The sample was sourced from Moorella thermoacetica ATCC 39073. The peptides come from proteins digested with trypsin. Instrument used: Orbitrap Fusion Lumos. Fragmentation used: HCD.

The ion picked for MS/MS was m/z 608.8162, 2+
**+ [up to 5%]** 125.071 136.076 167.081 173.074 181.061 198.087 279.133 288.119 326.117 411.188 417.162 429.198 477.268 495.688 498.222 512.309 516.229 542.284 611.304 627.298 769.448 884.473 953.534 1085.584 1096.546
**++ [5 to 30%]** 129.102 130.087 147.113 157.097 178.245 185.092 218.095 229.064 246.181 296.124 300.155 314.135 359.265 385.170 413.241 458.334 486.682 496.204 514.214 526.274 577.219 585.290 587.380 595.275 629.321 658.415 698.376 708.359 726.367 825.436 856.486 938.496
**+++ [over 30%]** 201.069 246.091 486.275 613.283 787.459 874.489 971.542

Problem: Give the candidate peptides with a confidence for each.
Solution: MNPSEAEVLVK
P(correct): 0.99

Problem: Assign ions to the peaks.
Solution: 129.102 is y1-H2O, 130.087 is y1-NH3, 147.113 is y1, 157.097 is PS-CO internal, 167.081 is PS-H2O internal, 185.092 is PS internal, 218.095 is a2, 229.064 is b2-NH3, 246.091 is b2, 246.181 is y2, 288.119 is SEA internal, 296.124 is PSE-H2O internal, 300.155 is AEV internal, 314.135 is PSE internal, 326.117 is b3-NH3, 359.265 is y3, 385.170 is PSEA internal, 413.241 is AEVL internal, 417.162 is SEAE internal, 429.198 is EAEV internal, 458.334 is y4, 477.268 is y9-H2O++, 486.275 is y9++, 514.214 is PSEAE internal, 587.380 is y5, 613.283 is PSEAEV internal, 658.415 is y6, 769.448 is y7-H2O, 787.459 is y7, 856.486 is y8-H2O, 874.489 is y8, 953.534 is y9-H2O, 971.542 is y9, 1085.584 is y10

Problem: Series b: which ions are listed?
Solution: b2.

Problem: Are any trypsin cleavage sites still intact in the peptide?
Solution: Missed cleavages: none.

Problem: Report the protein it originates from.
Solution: Cysteine synthase (Moth_1971, Q2RH20), residues 23 to 33 (other genes whose proteins hold it: 1).

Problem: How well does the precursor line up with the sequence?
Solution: With a calculated m/z of 608.8157, the error comes to +0.8 ppm.